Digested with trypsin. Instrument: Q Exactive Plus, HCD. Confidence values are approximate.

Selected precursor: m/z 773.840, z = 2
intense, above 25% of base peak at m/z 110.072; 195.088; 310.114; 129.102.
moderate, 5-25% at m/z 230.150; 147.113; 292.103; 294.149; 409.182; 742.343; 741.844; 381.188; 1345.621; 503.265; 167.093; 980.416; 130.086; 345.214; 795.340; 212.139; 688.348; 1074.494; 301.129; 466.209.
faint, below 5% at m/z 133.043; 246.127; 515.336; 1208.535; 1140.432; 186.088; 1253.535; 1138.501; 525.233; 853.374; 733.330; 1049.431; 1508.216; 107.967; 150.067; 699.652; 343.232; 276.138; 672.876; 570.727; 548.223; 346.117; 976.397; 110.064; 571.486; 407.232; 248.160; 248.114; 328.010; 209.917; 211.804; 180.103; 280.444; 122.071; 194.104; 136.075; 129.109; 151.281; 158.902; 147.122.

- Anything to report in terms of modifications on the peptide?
  Yes, the peptide carries carbamidomethylation on C11 and oxidation on M13.

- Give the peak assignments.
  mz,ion
147.113,y1
294.149,y2
407.232,y3
1138.501,y10
195.088,b2
310.114,b3
409.182,b4
466.209,b5
795.340,b8
980.416,b10
1140.432,b11
570.727,b11 2+
1253.535,b12
129.102,y1-H2O
130.086,y1-NH3
230.150,y2-CH4SO
276.138,y2-H2O
343.232,y3-CH4SO
503.265,y4-CH4SO
688.348,y6-CH4SO
1074.494,y10-CH4SO
1345.621,y13-CH4SO
292.103,b3-H2O
167.093,a2
381.188,a4
741.844,precursor-CH4SO 2+
186.088,int. QG
346.117,int. GQC[Carbamidomethyl]
110.072,immonium H
133.043,immonium C(cam)
742.343,precursor-CH4SO 2+ isotope

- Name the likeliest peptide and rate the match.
    HGDVGSNQGQC[Carbamidomethyl]LM[Oxidation]K | 99%

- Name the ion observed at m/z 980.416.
  The ion at m/z 980.416 is b10, corresponding to the first 10 residues (HGDVGSNQGQ), charge 1+.

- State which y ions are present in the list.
  y1, y2, y3 and y10.

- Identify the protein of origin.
  Uncharacterized protein (LMG27198_32050, A0A9W6GW64, Methylocystis echinoides), residues 23 to 36.